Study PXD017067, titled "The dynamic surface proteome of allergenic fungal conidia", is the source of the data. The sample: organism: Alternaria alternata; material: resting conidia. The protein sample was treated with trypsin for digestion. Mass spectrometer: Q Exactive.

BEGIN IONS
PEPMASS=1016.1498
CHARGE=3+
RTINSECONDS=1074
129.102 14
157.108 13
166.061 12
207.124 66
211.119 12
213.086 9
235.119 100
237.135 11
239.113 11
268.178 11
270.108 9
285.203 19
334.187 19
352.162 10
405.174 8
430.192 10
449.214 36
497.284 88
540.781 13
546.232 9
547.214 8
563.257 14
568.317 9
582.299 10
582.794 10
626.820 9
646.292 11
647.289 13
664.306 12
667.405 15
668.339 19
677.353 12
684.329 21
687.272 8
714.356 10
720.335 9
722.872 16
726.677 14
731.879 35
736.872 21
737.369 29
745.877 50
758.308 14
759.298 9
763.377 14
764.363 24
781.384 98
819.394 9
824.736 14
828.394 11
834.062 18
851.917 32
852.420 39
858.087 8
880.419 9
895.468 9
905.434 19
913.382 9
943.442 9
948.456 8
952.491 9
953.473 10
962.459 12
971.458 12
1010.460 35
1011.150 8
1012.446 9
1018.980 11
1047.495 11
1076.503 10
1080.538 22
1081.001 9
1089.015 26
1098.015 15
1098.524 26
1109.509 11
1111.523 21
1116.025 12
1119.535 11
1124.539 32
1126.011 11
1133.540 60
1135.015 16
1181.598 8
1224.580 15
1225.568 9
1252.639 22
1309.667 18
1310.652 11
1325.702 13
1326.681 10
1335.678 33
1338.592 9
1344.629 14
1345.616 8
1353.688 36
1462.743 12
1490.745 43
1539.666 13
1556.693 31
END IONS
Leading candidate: RKPDAVNNGQTATHPDGYNGTAPHVDNTV
Reliability: high
Lower-ranked matches: none found
Modified residues: none | Elemental formula: C127H196N42O46 | Calculated monoisotopic mass: 3045.4289 Da | Protein match: Putative opsin-like protein (AA0117_g1863, A0A177E1U0) | Neutral mass: 3045.428 Da | Order not shown by the fragments: R1-K2, P3-D4, V6-N8, P15-D16, H24-V29
Fragment annotation:
internal HP 235.12
y7 781.38
b4 497.28
internal HP-CO 207.12
b22++ 1133.54
b14++ 745.88
b14 1490.75
y8 852.42
internal PHVD 449.21
b13 1353.69
parent-NH3+++ 1010.46
b13-H2O 1335.68
y11 1124.54
b16++ 851.92
y15 1556.69
b14-NH3++ 737.37
b21++ M+1 1098.52
b21-H2O++ 1089.02
y7-NH3 764.36
b12 1252.64
b10 1080.54
y6 684.33
b14-H2O++ 736.87
b13-H2O++ 668.34
internal PHV 334.19
b2 285.20
b21++ 1098.02
y13 1344.63
internal PHVDN 563.26
y7-H2O 763.38
y15-NH3 1539.67
b10++ 540.78
internal TH-CO 211.12
y13-NH3++ 664.31
b13++ 677.35
a14 1462.74
internal HV 237.14
b2-NH3 268.18
b20++ 1047.50
internal TH 239.11
b19++ 1018.98
b11-NH3++ 582.79
b11-H2O++ 582.30
internal HVD 352.16
y21++ 1076.50
y9 953.47
y4-H2O 430.19
internal PD 213.09
b17++ 880.42
b8 895.47
b5 568.32
internal PDG 270.11
b9 952.49
b12++ 626.82
b11 1181.60
internal PDGYN 547.21